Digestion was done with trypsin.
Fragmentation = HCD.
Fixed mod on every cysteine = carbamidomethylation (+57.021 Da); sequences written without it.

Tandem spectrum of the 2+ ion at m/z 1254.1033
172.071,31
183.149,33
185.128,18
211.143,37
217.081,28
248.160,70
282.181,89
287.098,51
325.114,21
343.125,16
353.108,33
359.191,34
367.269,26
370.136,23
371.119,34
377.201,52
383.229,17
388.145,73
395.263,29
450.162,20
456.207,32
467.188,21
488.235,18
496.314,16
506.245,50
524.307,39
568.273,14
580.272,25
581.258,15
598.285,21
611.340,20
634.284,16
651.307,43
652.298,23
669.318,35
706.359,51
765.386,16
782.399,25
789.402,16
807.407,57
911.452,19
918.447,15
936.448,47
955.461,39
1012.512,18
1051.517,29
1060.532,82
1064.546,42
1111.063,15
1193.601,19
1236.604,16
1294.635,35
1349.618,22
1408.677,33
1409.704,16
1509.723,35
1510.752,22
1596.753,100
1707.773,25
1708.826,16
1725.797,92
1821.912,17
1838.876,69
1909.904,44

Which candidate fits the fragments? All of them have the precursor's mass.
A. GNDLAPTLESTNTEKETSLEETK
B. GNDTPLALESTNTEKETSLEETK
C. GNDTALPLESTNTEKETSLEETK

The peptide is GNDTPLALESTNTEKETSLEETK (B). Compare the matched b and y ions: 21 for A, 24 for B and 22 for C.

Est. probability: 0.99
Fragment matches: 1596.753: y14; 1725.797: y15; 282.181: internal PLA; 1060.532: y19 2+; 388.145: b4; 248.160: y2; 1838.876: y16; 807.407: y7; 377.201: y3; 287.098: b3; 706.359: y6; 506.245: y4; 936.448: y8; 1909.904: y17; 651.307: b7-H2O; 1064.546: y9; 524.307: internal PLALE; 955.461: y17 2+; 211.143: internal PL; 1294.635: y11; 669.318: b7; 1509.723: y13; 359.191: y3-H2O; 371.119: b4-NH3; 1408.677: y12; 183.149: internal PL-CO; 172.071: b2; 395.263: internal PLAL; 1051.517: y19-H2O 2+; 217.081: internal DT; 782.399: b8; 580.272: b6-H2O; 1707.773: y15-H2O; 370.136: b4-H2O; 652.298: b7-NH3; 598.285: b6; 467.188: b5-H2O; 611.340: internal PLALES; 911.452: b9; 185.128: internal LA; 488.235: y4-H2O; 383.229: internal TPLA; 789.402: y7-H2O; 918.447: y8-H2O; 1111.063: y20 2+; 581.258: b6-NH3